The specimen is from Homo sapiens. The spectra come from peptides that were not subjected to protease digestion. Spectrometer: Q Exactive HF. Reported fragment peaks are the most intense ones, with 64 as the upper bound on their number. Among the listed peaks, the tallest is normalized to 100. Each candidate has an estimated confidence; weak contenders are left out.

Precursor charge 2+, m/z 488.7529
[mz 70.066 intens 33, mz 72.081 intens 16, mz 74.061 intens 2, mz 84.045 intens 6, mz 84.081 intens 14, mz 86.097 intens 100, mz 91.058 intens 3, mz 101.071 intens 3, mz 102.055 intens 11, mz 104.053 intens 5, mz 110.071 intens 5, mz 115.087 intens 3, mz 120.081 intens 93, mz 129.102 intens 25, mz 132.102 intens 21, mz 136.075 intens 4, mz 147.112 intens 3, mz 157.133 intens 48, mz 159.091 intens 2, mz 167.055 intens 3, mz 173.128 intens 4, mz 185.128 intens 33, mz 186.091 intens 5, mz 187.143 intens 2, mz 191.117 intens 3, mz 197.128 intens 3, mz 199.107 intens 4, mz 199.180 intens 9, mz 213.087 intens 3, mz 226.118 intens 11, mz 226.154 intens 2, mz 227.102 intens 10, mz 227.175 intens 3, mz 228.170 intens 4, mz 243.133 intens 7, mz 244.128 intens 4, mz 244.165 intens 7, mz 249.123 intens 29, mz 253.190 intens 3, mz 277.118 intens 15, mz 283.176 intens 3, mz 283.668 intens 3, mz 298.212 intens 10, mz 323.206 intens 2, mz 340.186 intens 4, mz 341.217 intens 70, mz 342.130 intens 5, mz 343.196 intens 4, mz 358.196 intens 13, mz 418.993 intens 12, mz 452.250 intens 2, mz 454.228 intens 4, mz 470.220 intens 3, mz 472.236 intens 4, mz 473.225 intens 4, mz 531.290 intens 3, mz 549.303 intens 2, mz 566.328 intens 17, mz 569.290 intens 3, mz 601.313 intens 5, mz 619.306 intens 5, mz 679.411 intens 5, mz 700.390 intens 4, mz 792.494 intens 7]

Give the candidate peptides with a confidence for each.
FEVKDPEL (confidence 99%)

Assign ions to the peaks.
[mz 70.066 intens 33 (P immonium), mz 72.081 intens 16 (V immonium), mz 74.061 intens 2 (unassigned), mz 84.045 intens 6 (E-H2O immonium), mz 84.081 intens 14 (K-NH3 immonium), mz 86.097 intens 100 (L/I immonium), mz 91.058 intens 3 (unassigned), mz 101.071 intens 3 (unassigned), mz 102.055 intens 11 (E immonium), mz 104.053 intens 5 (unassigned), mz 110.071 intens 5 (unassigned), mz 115.087 intens 3 (unassigned), mz 120.081 intens 93 (F immonium), mz 129.102 intens 25 (unassigned), mz 132.102 intens 21 (y1), mz 136.075 intens 4 (unassigned), mz 147.112 intens 3 (unassigned), mz 157.133 intens 48 (unassigned), mz 159.091 intens 2 (unassigned), mz 167.055 intens 3 (unassigned), mz 173.128 intens 4 (unassigned), mz 185.128 intens 33 (unassigned), mz 186.091 intens 5 (unassigned), mz 187.143 intens 2 (unassigned), mz 191.117 intens 3 (unassigned), mz 197.128 intens 3 (unassigned), mz 199.107 intens 4 (internal PE-CO), mz 199.180 intens 9 (unassigned), mz 213.087 intens 3 (internal DP), mz 226.118 intens 11 (unassigned), mz 226.154 intens 2 (unassigned), mz 227.102 intens 10 (internal PE), mz 227.175 intens 3 (unassigned), mz 228.170 intens 4 (internal VK), mz 243.133 intens 7 (y2-H2O), mz 244.128 intens 4 (b4-NH3 2+), mz 244.165 intens 7 (unassigned), mz 249.123 intens 29 (a2), mz 253.190 intens 3 (unassigned), mz 277.118 intens 15 (b2), mz 283.176 intens 3 (unassigned), mz 283.668 intens 3 (unassigned), mz 298.212 intens 10 (unassigned), mz 323.206 intens 2 (unassigned), mz 340.186 intens 4 (y3-H2O), mz 341.217 intens 70 (unassigned), mz 342.130 intens 5 (internal DPE), mz 343.196 intens 4 (internal VKD), mz 358.196 intens 13 (y3), mz 418.993 intens 12 (unassigned), mz 452.250 intens 2 (unassigned), mz 454.228 intens 4 (unassigned), mz 470.220 intens 3 (internal KDPE), mz 472.236 intens 4 (internal EVKD), mz 473.225 intens 4 (y4), mz 531.290 intens 3 (unassigned), mz 549.303 intens 2 (unassigned), mz 566.328 intens 17 (unassigned), mz 569.290 intens 3 (unassigned), mz 601.313 intens 5 (y5), mz 619.306 intens 5 (b5), mz 679.411 intens 5 (unassigned), mz 700.390 intens 4 (y6), mz 792.494 intens 7 (unassigned)]

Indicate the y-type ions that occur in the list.
y1, y3, y4, y5 and y6.

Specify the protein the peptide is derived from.
ATP-dependent RNA helicase DDX24 (DDX24, Q9GZR7), residues 118 to 125.

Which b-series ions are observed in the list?
b2 and b5.